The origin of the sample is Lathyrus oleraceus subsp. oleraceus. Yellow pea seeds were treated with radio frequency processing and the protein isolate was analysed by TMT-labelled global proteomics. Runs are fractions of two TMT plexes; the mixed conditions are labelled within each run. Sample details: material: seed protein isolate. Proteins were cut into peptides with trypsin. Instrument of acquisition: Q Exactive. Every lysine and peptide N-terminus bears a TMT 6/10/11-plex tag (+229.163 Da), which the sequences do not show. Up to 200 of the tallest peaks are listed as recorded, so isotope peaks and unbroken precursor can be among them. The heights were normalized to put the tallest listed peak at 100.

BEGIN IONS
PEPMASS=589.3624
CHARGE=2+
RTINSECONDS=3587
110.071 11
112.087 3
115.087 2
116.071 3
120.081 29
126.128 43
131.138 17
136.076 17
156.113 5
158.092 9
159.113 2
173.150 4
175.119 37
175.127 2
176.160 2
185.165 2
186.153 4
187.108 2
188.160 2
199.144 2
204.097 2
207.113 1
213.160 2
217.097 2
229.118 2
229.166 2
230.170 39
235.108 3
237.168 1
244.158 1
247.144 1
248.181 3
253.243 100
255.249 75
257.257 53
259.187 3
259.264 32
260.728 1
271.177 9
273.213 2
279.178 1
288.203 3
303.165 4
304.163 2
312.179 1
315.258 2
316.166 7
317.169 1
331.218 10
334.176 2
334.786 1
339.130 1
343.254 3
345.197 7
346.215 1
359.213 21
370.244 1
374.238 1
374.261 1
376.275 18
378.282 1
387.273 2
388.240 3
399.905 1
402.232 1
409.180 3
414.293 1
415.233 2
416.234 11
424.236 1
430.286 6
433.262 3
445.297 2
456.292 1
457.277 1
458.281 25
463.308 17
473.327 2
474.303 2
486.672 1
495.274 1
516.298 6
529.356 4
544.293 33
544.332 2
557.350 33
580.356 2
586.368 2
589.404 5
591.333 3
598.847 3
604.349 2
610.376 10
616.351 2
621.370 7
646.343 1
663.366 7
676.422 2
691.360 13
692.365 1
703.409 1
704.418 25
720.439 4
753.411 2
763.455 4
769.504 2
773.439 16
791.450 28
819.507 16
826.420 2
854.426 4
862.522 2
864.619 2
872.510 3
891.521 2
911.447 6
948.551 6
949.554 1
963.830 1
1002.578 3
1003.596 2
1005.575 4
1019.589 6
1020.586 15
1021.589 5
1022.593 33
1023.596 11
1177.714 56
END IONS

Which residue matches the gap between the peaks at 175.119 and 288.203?
The difference is 113.084, which corresponds to leucine or isoleucine (L/I), residue mass 113.084.

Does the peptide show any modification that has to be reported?
No.

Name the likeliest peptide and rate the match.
{"EVVFSVLR": "99%"}

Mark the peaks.
112.087 is imm R-NH3, 120.081 is imm F, 126.128 is tag reporter, 131.138 is tag reporter, 158.092 is y1-NH3+, 175.119 is y1+, 230.170 is tag ion, 271.177 is y2-NH3+, 288.203 is y2+, 316.166 is VFS-H2O internal, 317.169 is VFS-H2O internal isotope, 331.218 is a1+, 334.176 is VFS internal, 346.215 is VVF internal, 359.213 is b1+, 370.244 is y3-NH3+, 387.273 is y3+, 430.286 is a2+, 456.292 is y4-H2O+, 457.277 is y4-NH3+, 458.281 is b2+, 474.303 is y4+, 529.356 is a3+, 557.350 is b3+, 580.356 is parent-H2O++, 604.349 is y5-NH3+, 621.370 is y5+, 676.422 is a4+, 703.409 is y6-NH3+, 704.418 is b4+, 720.439 is y6+, 763.455 is a5+, 773.439 is b5-H2O+, 791.450 is b5+, 819.507 is y7+, 872.510 is b6-H2O+, 1003.596 is b7+, 1177.714 is parent+

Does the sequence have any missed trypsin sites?
Zero missed sites.